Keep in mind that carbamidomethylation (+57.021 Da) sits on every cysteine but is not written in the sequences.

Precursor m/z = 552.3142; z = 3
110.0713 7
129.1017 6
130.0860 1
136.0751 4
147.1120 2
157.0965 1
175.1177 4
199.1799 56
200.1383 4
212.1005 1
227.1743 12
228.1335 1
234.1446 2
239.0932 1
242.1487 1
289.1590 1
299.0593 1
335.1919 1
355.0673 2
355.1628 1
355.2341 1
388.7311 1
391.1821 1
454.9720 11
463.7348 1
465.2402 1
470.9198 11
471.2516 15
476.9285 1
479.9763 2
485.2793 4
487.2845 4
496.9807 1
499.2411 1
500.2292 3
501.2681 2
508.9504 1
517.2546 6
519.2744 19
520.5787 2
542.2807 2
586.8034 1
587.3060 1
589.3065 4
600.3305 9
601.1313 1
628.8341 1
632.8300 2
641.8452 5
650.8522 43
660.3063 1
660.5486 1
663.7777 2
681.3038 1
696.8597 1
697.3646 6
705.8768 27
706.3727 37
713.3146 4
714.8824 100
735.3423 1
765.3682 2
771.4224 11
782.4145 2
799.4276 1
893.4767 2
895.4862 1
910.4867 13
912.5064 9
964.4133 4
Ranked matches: {"LIQTMRPPAKPSTSK": "99%"}
Precursor mass error: -1.7 ppm; Matched intensity: 72%; Backbone bonds with an ion: 9 of 14; Protein match: ATP-dependent RNA helicase DHX8 (DHX8, Q14562); Organism: Homo sapiens; Measured neutral mass: 1653.921 Da; Residues whose order the peaks leave open: M5-R6, P7-K10, P11-S12
Annotation:
129.1017: y1-H2O
130.0860: y1-NH3
147.1120: y1
199.1799: a2
200.1383: internal-AK
227.1743: b2
234.1446: y2
242.1487: internal-IQ
335.1919: y3
355.2341: b3
501.2681: y5-H2O
517.2546: internal-QTMR
519.2744: y5
600.3305: y11 2+
641.8452: y12-H2O 2+
650.8522: y12 2+
705.8768: y13-H2O 2+
706.3727: y13-NH3 2+
714.8824: y13 2+
771.4224: y14 2+
895.4862: y9-NH3
912.5064: y9

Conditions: Taxon: Homo sapiens. Digestion of the proteins employed trypsin. The fragmentation method was HCD.